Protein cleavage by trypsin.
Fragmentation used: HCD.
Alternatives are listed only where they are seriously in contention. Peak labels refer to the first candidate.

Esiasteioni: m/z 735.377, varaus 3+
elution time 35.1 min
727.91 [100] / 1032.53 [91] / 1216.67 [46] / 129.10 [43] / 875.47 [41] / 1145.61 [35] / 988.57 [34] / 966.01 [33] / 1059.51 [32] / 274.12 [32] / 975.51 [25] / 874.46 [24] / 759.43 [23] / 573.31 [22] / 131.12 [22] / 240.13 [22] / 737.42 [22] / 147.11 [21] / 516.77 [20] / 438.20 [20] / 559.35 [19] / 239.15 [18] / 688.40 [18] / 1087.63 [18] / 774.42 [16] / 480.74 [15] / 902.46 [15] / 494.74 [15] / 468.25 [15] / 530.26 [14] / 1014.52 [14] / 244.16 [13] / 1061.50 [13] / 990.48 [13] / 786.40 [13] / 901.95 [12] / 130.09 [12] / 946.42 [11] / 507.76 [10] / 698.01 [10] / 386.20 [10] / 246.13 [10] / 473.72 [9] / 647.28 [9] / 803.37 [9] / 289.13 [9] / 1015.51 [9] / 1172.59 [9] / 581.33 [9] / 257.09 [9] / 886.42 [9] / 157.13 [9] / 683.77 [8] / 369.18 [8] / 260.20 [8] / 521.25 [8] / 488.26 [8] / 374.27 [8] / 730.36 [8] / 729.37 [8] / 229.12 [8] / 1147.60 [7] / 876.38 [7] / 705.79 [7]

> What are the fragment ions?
{"129.10": "y1-H2O", "130.09": "y1-NH3", "147.11": "y1", "229.12": "DL internal", "246.13": "a2", "274.12": "b2", "289.13": "C[Carbamidomethyl]K internal", "374.27": "y3", "438.20": "b7²⁺", "488.26": "y9²⁺", "494.74": "b8²⁺", "516.77": "y10²⁺", "521.25": "b9-H2O²⁺", "530.26": "b9²⁺", "559.35": "y5", "573.31": "y11²⁺", "688.40": "y6", "729.37": "precursor-H2O³⁺", "759.43": "y7", "874.46": "y8", "901.95": "y17²⁺", "902.46": "y17²⁺ M+1", "966.01": "y18²⁺", "975.51": "y9", "1014.52": "y10-H2O", "1015.51": "y10-NH3", "1032.53": "y10", "1059.51": "b9", "1145.61": "y11", "1172.59": "b10"}

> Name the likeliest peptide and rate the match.
LC[Carbamidomethyl]KTEQDLALGTDAEGQKVK, 0.99

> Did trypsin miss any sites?
Cleavage did not occur after K3 and K18; the total is 2.